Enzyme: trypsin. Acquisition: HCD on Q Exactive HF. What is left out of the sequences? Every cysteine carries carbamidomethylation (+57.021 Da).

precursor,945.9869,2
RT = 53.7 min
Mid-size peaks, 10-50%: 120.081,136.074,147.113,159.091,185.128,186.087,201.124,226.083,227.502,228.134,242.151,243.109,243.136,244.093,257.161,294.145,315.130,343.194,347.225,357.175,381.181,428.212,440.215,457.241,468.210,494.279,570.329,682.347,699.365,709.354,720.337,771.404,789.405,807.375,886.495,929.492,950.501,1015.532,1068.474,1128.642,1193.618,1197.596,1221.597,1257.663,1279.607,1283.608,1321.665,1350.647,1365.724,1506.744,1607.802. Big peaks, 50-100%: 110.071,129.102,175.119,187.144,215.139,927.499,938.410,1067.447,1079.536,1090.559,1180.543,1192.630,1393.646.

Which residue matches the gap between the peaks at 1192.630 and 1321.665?
Gap of 129.035 observed, consistent with residue mass 129.043 for glutamate (E).

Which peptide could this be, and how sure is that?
{"TLQNLEIELQSQLSM[Oxidation]K": 0.90}

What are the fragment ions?
147.113 y1 | 294.145 y2 | 381.181 y3 | 709.354 y6 | 950.501 y8 | 1079.536 y9 | 1192.630 y10 | 1321.665 y11 | 215.139 b2 | 343.194 b3 | 457.241 b4 | 570.329 b5 | 699.365 b6 | 129.102 y1-H2O | 886.495 y8-CH4SO | 1257.663 y11-CH4SO | 440.215 b4-NH3 | 682.347 b6-NH3 | 187.144 a2 | 357.175 internal-NLE
Probably co-isolated: IAQDLEMYGVNYFSIK/2 at m/z 945.96, with 185.128 b2 | 428.212 b4 | 771.404 y6 | 927.499 y8 | 1090.559 y9 | 1221.597 y10 | 1350.647 y11